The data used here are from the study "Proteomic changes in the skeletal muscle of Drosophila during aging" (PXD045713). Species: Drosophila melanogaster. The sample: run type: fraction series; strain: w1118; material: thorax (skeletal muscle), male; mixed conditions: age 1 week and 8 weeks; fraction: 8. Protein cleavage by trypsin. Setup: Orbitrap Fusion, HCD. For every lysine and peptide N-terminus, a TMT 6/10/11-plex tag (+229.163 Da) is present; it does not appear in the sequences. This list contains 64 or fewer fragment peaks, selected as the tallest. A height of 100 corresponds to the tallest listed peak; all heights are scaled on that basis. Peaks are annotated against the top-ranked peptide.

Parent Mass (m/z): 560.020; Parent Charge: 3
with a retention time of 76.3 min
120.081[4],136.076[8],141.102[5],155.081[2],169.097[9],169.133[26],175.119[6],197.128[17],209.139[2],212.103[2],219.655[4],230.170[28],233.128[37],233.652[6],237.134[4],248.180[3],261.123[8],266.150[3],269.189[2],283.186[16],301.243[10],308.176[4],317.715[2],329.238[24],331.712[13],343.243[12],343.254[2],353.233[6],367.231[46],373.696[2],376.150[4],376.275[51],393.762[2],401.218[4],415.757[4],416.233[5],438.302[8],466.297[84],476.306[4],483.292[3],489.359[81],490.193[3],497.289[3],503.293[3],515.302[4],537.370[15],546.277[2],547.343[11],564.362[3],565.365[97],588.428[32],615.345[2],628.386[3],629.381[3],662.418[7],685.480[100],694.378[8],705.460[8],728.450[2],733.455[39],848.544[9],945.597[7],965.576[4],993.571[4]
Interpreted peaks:
  376.275 y1
  489.359 y2
  588.428 y3
  685.480 y4
  343.243 y4^2+
  848.544 y5
  945.597 y6
  329.238 b1
  466.297 b2
  233.652 b2^2+
  565.365 b3
  283.186 b3^2+
  662.418 b4
  331.712 b4^2+
  733.455 b5
  367.231 b5^2+
  415.757 b6^2+
  993.571 b7
  497.289 b7^2+
  301.243 a1
  438.302 a2
  537.370 a3
  705.460 a5
  965.576 a7
  141.102 int PA-28
  169.097 int PA
  169.133 int VP-28
  197.128 int VP
  209.139 int HV-28
  233.128 int PY-28
  237.134 int HV
  261.123 int PY
  266.150 int PAP
  136.076 imm(Y)
  230.170 tag ion
Proposed sequence: VHVPAPYPVIK
Estimated probability: 99%
Modified residues: only the fixed ones; Chemical formula: C76[13C]8H134N16[15N]2O17; Theoretical neutral mass: 1677.0383 Da; Explained intensity: 88%; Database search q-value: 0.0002; Observed mass: 1677.038 Da